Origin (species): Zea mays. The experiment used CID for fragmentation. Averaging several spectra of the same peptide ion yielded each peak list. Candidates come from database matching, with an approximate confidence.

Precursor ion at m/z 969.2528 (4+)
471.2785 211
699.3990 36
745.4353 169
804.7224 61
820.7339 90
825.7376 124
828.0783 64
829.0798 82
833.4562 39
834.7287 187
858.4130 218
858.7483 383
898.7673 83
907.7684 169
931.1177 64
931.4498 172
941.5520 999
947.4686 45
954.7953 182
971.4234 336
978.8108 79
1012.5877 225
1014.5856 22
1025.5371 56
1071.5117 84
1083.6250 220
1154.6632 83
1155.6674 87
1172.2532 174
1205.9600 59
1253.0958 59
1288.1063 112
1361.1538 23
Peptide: NFVPLKPLFIDLHMGSHTYMC(+57.02)AFAAAPVISVAVEK [probable]
PTMs: carbamidomethylation on C21
Formula: C180H277N43O46S3
Share of listed intensity explained: 66%
Bond coverage: 9 of 34
Fragment annotation: 941.5520 is y9+; 858.7483 is b22+++ 13C; 1012.5877 is y10+; 1083.6250 is y11+; 858.4130 is b22+++; 471.2785 is y9++; 834.7287 is b21+++; 954.7953 is b25+++; 931.4498 is b24+++ 13C; 745.4353 is y7+; 1155.6674 is y12+ 13C; 1154.6632 is y12+; 931.1177 is b24+++; 833.4562 is b14++; 699.3990 is b6+